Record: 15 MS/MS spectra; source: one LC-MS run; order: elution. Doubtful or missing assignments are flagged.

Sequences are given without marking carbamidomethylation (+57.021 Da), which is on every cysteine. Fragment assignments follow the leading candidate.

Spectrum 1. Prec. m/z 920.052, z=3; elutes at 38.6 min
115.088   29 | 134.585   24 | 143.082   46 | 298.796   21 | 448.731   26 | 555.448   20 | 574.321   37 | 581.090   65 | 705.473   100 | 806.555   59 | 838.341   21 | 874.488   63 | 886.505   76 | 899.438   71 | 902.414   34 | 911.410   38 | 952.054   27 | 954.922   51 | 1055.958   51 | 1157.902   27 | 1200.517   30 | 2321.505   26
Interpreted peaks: y6 574.321, y9 886.505, y18(2+) 911.410, y21(2+) 1055.958, y24(2+) 1200.517, b2 143.082, y18-18(2+) 902.414, a2 115.088
Sequence: AAESSSDSSDSDSSEDDEAPSKPAGTTK
Conf.: tentative

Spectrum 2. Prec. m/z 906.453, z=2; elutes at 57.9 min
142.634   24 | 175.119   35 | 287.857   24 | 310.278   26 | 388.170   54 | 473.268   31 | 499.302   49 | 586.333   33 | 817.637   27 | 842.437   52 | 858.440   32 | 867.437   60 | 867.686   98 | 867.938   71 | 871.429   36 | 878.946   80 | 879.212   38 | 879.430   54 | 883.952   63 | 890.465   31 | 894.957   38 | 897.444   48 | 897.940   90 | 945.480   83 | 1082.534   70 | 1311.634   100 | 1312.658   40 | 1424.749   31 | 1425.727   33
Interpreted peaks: y1 175.119, y4 499.302, y5 586.333, y8 858.440, y9 945.480, y10 1082.534, y12 1311.634, y13 1424.749, b5 388.170, precursor-18(2+) 897.444, precursor-17(2+) 897.940
Sequence: AGAGMITQHSSNASPINR
Conf.: fairly confident
Residues the ladder does not order: A1-M5, T7-Q8, S11-A13, P15-N17

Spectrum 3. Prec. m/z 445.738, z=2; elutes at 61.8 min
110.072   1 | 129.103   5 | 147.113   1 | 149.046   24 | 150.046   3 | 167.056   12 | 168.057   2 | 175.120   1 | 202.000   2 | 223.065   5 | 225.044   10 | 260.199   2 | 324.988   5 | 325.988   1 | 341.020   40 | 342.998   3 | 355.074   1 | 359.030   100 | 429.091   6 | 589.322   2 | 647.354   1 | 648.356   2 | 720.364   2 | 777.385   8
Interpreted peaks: y1 147.113, y2 260.199, y5 589.322, y6 720.364, y7 777.385, y1-18 129.103
Sequence: IGMAEEIK
Conf.: fairly confident
Residues the ladder does not order: A4-E6

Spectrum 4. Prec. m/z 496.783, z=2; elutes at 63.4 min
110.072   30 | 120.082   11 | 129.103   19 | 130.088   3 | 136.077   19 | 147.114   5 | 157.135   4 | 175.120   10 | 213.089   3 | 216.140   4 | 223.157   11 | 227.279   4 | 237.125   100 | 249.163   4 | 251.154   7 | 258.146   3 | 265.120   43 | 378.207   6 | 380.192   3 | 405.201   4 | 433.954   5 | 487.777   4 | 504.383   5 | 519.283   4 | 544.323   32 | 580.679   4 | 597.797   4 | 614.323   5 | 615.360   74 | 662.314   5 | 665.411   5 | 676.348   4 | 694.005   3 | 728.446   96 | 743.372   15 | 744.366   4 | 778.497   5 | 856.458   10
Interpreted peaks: y1 175.120, y5 544.323, y6 615.360, y7 728.446, b2 265.120, b3 378.207, a2 237.125, precursor-18(2+) 487.777, imm Y 136.077
Sequence: TYLAGQIAR
Conf.: confident
Residues the ladder does not order: T1-Y2, G5-A8

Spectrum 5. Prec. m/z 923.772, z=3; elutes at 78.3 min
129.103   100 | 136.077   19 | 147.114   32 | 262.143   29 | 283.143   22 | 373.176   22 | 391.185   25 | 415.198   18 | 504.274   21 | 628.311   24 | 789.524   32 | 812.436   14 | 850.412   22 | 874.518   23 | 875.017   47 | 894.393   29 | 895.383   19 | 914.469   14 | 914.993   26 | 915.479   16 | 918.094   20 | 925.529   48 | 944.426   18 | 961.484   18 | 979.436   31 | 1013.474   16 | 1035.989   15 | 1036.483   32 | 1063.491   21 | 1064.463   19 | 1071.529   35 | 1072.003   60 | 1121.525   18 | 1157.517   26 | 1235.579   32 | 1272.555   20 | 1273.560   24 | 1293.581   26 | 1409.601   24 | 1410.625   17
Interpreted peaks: y1 147.114, y2 262.143, y3 391.185, y4 504.274, y7 850.412, y8 1013.474, y10 1157.517, y11 1272.555, y12 1409.601, y15(2+) 894.393, y17(2+) 979.436, y18(2+) 1035.989, b4 415.198, b6 628.311, b8 812.436, y1-18 129.103, y3-18 373.176, b3-18 283.143, precursor-17(3+) 918.094, imm Y 136.077, y18(2+) 13C 1036.483, y11 13C 1273.560
Sequence: DGKNNVAIAVTYNHDGSYSMQIEDK
Conf.: confident
Residues the ladder does not order: D1-N4, N5-V6, A9-V10, T11-N13, G16-S17, S19-Q21

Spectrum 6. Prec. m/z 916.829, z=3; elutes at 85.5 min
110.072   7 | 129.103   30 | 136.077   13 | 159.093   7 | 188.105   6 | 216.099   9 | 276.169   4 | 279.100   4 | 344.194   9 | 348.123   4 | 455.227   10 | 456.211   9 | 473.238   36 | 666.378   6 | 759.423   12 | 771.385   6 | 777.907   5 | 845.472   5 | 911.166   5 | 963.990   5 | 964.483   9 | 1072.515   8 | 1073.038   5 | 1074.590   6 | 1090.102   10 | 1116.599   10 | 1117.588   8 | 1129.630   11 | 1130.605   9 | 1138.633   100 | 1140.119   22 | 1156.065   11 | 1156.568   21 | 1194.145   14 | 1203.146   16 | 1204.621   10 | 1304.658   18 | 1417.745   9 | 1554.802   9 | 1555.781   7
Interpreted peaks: y11 1304.658, y12 1417.745, y13 1554.802, y13(2+) 777.907, y19(2+) 1090.102, y20(2+) 1138.633, y21(2+) 1203.146, b2 216.099, b3 344.194, b4 473.238, b12(2+) 666.378, y1-18 129.103, y20-18(2+) 1129.630, y21-18(2+) 1194.145, b4-18 455.227, b4-17 456.211, a2 188.105, imm H 110.072
Sequence: NTKEPPLSLTIHLTSPVVREEMEK
Conf.: fairly confident
Residues the ladder does not order: N1-T2, P6-I11, T14-K24

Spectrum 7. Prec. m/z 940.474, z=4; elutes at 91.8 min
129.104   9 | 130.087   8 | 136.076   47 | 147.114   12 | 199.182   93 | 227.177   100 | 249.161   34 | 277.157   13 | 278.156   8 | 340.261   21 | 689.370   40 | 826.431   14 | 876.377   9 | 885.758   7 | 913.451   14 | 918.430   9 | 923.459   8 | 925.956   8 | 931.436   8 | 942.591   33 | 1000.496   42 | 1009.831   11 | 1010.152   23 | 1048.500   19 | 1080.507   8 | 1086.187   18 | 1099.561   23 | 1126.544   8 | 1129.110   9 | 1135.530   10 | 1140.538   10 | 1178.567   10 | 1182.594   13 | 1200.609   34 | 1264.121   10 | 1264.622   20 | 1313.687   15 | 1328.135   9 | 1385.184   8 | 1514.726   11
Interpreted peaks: y1 147.114, y2 278.156, y6 689.370, y7 826.431, y8 913.451, y9 1000.496, y10 1099.561, y11 1200.609, y12 1313.687, y17(2+) 925.956, y21(2+) 1182.594, y22(2+) 1264.121, y23(2+) 1328.135, y23(3+) 885.758, y24(3+) 923.459, y27(3+) 1009.831, y29(3+) 1086.187, y30(3+) 1140.538, b2 227.177, b3 340.261, y1-18 129.104, y1-17 130.087, a2 199.182, int LY-28 249.161, int LY 277.157, imm Y 136.076, y22(2+) 13C 1264.622
Sequence: LILYNDGDSLQYIERDGTESYLTVSSHPNSLMK
Conf.: fairly confident
Residues the ladder does not order: N5-D6, G7-S9, I13-D16, G17-Y21, P28-L31

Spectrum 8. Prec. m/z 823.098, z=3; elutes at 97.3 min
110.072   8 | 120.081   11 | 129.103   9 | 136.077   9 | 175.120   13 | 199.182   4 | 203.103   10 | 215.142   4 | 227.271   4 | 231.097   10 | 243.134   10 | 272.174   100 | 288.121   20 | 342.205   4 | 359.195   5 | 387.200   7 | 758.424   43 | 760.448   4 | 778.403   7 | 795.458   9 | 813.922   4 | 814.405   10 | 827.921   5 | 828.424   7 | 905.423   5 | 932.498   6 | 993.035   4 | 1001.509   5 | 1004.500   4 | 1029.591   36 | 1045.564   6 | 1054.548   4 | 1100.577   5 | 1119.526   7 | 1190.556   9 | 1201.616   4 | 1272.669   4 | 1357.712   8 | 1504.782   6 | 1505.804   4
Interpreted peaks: y1 175.120, y2 272.174, y3 387.200, y9 1029.591, y11 1272.669, b2 231.097, b3 288.121, a2 203.103, imm H 110.072, imm F 120.081
Sequence: TEGVSAFFGVTVQDPPVHIVDPR
Conf.: fairly confident
Residues the ladder does not order: T1-E2, V4-V12, Q13-D14, P15-V20

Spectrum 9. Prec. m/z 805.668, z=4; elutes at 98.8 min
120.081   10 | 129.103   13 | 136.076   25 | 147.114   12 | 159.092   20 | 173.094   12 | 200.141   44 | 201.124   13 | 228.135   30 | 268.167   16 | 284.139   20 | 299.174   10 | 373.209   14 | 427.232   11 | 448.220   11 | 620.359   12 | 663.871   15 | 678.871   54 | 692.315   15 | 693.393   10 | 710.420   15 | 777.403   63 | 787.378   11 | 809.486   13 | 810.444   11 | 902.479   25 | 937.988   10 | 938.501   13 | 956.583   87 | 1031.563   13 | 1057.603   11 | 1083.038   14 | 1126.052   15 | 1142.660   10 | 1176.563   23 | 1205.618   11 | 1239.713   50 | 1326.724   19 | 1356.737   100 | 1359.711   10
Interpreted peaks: y1 147.114, y9 1057.603, y12 1356.737, y12(2+) 678.871, y17(2+) 902.479, y18(2+) 937.988, b2 228.135, b3 299.174, b4 427.232, b7 710.420, b8 809.486, y1-18 129.103, b7-17 693.393, a2 200.141, int TA 173.094, int VPA 268.167, imm Y 136.076
Sequence: NIAQIAVVMGSCTAGGAYVPAMADENIIVRK
Conf.: fairly confident
Residues the ladder does not order: N1-I2, I5-V7, M9-T13, G15-V19, P20-M22, A23-R30

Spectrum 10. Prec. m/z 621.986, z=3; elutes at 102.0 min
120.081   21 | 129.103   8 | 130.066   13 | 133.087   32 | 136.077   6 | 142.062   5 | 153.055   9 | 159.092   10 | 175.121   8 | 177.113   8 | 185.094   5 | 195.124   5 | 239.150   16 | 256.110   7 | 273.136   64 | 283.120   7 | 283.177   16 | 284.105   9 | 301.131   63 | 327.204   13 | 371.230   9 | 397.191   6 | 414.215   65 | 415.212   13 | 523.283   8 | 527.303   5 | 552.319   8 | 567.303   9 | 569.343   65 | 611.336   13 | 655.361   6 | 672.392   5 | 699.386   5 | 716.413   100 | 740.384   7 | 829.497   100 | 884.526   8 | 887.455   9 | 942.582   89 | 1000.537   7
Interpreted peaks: y5 611.336, y6 740.384, y7 887.455, y8 1000.537, y1-18 129.103, imm F 120.081, imm Y 136.077
Sequence: ETSGFVDKLFESLYTK
Conf.: fairly confident
Residues the ladder does not order: E1-K8, S12-K16

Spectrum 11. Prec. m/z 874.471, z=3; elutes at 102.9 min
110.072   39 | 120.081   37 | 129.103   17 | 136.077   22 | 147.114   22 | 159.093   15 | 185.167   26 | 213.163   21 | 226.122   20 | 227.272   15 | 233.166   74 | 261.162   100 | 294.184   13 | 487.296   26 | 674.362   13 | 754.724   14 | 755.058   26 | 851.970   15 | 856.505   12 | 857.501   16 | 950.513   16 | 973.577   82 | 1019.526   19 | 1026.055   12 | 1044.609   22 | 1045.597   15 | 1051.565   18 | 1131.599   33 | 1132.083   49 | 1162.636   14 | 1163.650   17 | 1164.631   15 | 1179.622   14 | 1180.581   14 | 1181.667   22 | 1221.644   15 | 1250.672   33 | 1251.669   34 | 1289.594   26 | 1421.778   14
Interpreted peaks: y1 147.114, y2 294.184, y9 973.577, y9(2+) 487.296, y10 1044.609, y11 1181.667, y20(2+) 1131.599, y20(3+) 754.724, b2 261.162, y1-18 129.103, y11-18 1163.650, y11-17 1164.631, a2 233.166, int PQ 226.122, imm H 110.072, imm F 120.081, imm Y 136.077, y20(3+) 13C 755.058
Sequence: LFVPQESDTLFYHAPPLSAITFK
Conf.: fairly confident
Residues the ladder does not order: L1-F2, P4-Y12, P15-T21

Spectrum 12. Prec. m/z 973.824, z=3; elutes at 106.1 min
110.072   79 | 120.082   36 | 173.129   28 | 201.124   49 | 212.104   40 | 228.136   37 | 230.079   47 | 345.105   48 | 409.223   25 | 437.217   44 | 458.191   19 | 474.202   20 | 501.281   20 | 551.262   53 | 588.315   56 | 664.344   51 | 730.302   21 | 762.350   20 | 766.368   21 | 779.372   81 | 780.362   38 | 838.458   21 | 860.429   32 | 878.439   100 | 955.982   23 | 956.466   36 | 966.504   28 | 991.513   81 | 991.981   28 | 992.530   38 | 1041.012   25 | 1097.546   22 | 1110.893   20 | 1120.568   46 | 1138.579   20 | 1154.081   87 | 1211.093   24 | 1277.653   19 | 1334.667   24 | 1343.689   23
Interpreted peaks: y4 501.281, y5 588.315, y7 838.458, y8 966.504, y16(2+) 955.982, y18(2+) 1041.012, y20(2+) 1154.081, y21(2+) 1211.093, b2 201.124, b10-18 991.513, b10-17 992.530, a2 173.129, imm H 110.072
Sequence: SLVQANPEVAMDSIIHM[Oxidation]TQHISPTQR
Conf.: tentative
Competing matches: SLVQANPEVAM[Oxidation]DSIIHMTQHISPTQR [doubtful]

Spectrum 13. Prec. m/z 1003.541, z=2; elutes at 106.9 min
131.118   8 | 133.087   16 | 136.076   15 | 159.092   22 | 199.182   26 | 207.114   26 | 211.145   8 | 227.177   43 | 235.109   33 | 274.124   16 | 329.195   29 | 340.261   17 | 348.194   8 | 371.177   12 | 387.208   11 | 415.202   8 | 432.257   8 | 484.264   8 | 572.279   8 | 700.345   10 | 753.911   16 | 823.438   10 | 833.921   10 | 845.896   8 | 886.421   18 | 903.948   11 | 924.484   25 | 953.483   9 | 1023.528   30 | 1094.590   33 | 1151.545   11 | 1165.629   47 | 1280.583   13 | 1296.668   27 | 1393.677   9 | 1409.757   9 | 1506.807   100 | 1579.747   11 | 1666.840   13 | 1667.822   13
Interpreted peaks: y3 432.257, y6 823.438, y7 924.484, y9 1094.590, y10 1165.629, y11 1296.668, y12 1409.757, y13 1506.807, y13(2+) 753.911, y14 1666.840, y14(2+) 833.921, b2 227.177, b3 340.261, a2 199.182, int PL 211.145, int LC 274.124, int LCP 371.177, int ILC 387.208, int ILCP 484.264, imm Y 136.076
Sequence: LILCPLMAAVTYIDEKR
Conf.: fairly confident
Residues the ladder does not order: A9-V10, Y12-D14, E15-R17
Likely co-fragmented peptide: AYLWDNNQVVVQWLEQHWQAGDGPR, 3+, precursor 1003.82. Ions: b2 235.109, y3 329.195, b3 348.194, y6 572.279, y7 700.345, y8 886.421, y10 1151.545, y11 1280.583, y12 1393.677, y13 1579.747

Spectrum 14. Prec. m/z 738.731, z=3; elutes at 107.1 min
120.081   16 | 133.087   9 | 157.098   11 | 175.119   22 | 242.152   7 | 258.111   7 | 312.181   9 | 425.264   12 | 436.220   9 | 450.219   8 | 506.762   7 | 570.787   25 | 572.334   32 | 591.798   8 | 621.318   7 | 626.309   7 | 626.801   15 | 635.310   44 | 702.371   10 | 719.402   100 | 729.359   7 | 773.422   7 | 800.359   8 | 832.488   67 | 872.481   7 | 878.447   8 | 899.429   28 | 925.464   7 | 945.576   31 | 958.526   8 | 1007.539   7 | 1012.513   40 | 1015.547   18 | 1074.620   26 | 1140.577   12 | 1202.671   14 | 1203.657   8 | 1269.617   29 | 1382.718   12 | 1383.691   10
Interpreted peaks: y1 175.119, y2 312.181, y3 425.264, y4 572.334, y5 719.402, y6 832.488, y7 945.576, y8 1074.620, y9 1202.671, y15(2+) 958.526, y16(2+) 1015.547, b7 800.359, b8 899.429, b8(2+) 450.219, b9 1012.513, b9(2+) 506.762, b10 1140.577, b10(2+) 570.787, b11 1269.617, b11(2+) 635.310, b12 1382.718, y5-17 702.371, b11-18(2+) 626.309, b11-17(2+) 626.801, a2 157.098, int LQ 242.152, int QE 258.111, imm F 120.081
Sequence: SPNTDREVLQELIFFLHR
Conf.: confident
Residues the ladder does not order: S1-P2, T4-E7

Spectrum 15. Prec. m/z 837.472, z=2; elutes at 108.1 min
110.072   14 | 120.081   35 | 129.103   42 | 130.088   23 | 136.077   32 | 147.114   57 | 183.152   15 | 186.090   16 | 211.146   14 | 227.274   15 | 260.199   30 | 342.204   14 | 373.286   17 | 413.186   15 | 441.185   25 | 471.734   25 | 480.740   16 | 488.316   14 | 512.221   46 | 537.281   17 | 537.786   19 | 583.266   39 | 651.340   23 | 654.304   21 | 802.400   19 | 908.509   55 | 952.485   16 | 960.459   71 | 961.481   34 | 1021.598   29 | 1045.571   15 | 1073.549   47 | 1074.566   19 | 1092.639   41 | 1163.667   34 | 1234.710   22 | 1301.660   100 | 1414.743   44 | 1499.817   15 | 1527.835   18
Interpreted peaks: y1 147.114, y2 260.199, y3 373.286, y4 488.316, b7 802.400, b9 960.459, b9(2+) 480.740, b10 1073.549, b10(2+) 537.281, b12 1301.660, b12(2+) 651.340, b13 1414.743, b14 1527.835, y1-18 129.103, y1-17 130.088, b9-18(2+) 471.734, int IID 342.204, b10(2+) 13C 537.786
Sequence: SRDCAVLSAIIDLIK
Conf.: confident
Residues the ladder does not order: S1-L7, S8-A9

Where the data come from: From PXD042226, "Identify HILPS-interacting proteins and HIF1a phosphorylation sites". The sample material stems from Homo sapiens. The sample: material: RNA pull-down eluate; treatment: bait: biotinylated sense HILPS RNA. Protease used: trypsin. Measured on Q Exactive (HCD).